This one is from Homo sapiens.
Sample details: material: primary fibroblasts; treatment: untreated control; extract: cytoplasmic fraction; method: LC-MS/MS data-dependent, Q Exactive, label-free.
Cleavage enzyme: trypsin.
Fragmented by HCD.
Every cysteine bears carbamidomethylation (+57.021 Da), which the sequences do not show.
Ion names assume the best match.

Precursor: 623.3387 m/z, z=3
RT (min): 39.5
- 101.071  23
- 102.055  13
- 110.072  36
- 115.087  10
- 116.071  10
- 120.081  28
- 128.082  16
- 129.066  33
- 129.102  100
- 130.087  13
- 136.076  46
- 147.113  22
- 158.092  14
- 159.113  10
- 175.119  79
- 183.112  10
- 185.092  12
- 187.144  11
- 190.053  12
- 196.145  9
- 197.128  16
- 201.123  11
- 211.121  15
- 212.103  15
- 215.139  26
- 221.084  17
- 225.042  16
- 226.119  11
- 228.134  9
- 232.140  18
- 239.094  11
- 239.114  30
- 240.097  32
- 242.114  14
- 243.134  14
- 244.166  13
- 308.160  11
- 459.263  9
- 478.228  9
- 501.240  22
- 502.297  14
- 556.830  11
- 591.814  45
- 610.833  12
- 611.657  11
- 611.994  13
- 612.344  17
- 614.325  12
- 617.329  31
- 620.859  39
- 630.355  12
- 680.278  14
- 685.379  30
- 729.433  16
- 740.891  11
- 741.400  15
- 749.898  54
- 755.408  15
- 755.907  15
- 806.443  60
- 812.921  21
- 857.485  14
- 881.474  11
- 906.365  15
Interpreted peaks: y1 +R (175.119) | y4 +VVE (502.297) | y5 +Q (630.355) | y7 +QV (857.485) | y9 2+ +RV (556.830) | y10 2+ +Q (620.859) | y11 2+ +E (685.379) | y12 2+ +E (749.898) | y13 2+ +I (806.443) | y1-NH3 (158.092) | y5-H2O (612.344) | y12-H2O 2+ (740.891) | b2-H2O (239.114) | b2-NH3 (240.097) | a1 (101.071) | prec-H2O 3+ (617.329) | immonium E (102.055)
Likeliest peptide: QQIEEQRVQVQVVER
Posterior probability: 99%
Monoisotopic mass: 1866.9912 Da
Precursor mass error: +1.7 ppm
Bond coverage: 9 of 14
Source protein: Flotillin-1 (FLOT1, O75955)
Species: Homo sapiens
Stretches of unproven order: R7-V8, Q9-V10, V12-E14